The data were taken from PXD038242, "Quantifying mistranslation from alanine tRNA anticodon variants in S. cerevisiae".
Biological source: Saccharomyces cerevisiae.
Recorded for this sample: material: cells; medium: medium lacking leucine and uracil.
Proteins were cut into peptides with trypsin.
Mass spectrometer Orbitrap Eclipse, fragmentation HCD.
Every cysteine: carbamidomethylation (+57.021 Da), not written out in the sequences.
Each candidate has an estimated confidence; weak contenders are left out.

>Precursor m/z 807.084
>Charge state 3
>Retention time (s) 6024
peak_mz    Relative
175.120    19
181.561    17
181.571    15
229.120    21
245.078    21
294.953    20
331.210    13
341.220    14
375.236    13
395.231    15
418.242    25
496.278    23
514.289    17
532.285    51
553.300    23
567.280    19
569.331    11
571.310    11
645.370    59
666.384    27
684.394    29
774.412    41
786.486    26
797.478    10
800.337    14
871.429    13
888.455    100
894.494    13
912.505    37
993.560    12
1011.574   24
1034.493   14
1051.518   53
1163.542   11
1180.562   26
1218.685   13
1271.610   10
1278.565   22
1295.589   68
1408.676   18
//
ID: ETLK(+42.01)GILDVIDEYNELNSGVR - secure, 98%
Modifications: acetylation on K4
Elemental formula: C105H171N27O38
Calculated monoisotopic mass: 2418.2278 Da
Matched intensity: 83%
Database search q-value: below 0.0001
Organism: Saccharomyces cerevisiae
Neutral mass: 2418.230 Da
Order taken from the database: E1-K4, G19-V20
Fragment annotation:
175.120,y1
229.120,internal LD
245.078,internal DE
331.210,y3
341.220,internal LK(+42.01)G
418.242,y4
496.278,b4-H2O
514.289,b4
532.285,y5
553.300,b5-H2O
571.310,b5
645.370,y6
666.384,b6-H2O
684.394,b6
774.412,y7
797.478,b7
871.429,y8-NH3
888.455,y8
894.494,b8-H2O
912.505,b8
993.560,b9-H2O
1011.574,b9
1034.493,y9-NH3
1051.518,y9
1163.542,y10-NH3
1180.562,y10
1278.565,y11-NH3
1295.589,y11
1408.676,y12